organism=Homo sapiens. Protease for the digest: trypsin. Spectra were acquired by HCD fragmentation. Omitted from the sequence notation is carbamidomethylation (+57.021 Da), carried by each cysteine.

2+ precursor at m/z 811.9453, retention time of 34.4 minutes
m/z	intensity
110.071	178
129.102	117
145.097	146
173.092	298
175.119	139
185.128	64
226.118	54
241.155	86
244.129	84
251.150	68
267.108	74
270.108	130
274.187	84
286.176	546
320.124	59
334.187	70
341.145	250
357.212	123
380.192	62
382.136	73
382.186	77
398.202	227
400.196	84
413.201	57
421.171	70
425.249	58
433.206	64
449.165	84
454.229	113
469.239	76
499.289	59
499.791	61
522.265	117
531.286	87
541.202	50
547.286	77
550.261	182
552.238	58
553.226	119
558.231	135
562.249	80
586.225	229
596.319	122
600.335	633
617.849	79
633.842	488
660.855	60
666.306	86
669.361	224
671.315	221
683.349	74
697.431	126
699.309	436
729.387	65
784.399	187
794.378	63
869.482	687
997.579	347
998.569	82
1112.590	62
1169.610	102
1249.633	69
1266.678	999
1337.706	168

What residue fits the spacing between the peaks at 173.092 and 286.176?
The step is 113.084; leucine or isoleucine (L/I) has residue mass 113.084 and matches it.

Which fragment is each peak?
y1 +R = 175.12, y2 +V = 274.19, y4 +QE = 531.29, y7 +PQI = 869.48, y8 +K = 997.58, y8 2+ = 499.29, y9 +D = 1112.59, y11 +PG = 1266.68, y11 2+ = 633.84, y12 +A = 1337.71, y12 2+ = 669.36, b2 +TA = 173.09, b3 +I = 286.18, b4 +A = 357.21, y12-NH3 2+ = 660.86, a2 = 145.10, int AI = 185.13, int PQ = 226.12, int DK = 244.13, int PGD = 270.11, int APGD = 341.15, int PGDK = 398.20, int DKPQ = 469.24, y8 2+ isotope = 499.79

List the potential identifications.
TAIAPGDKPQIQEVR (secure)

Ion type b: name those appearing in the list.
b2, b3 and b4.

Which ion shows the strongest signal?
m/z 1266.678 = y11; the last 11 residues (PGDKPQIQEVR), charge 1+.